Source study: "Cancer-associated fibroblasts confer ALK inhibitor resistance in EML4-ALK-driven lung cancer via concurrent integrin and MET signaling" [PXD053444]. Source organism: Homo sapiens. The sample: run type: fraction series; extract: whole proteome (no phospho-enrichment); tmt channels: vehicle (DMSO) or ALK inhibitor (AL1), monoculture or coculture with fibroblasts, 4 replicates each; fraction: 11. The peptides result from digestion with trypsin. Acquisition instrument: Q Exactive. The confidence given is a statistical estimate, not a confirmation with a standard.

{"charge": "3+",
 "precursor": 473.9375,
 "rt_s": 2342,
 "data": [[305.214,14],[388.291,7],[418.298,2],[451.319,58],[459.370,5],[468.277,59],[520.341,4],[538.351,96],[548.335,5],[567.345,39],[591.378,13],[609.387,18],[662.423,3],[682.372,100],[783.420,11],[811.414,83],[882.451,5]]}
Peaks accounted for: 451.319 y1+, 538.351 y2+, 609.387 y3+, 468.277 b1+, 567.345 b2+, 682.372 b3+, 811.414 b4+, 882.451 b5+, 520.341 y2-H2O+, 591.378 y3-H2O+, 783.420 a4+, 305.214 whole tag
Sequence: [TMTpro]-YVDEASK[TMTpro]
P(correct): 99%
Formula: C51[13C]14H104N10[15N]4O20; Calculated mass: 1418.7902 Da; Backbone bonds with an ion: 6 of 6; Residues whose order the peaks leave open: none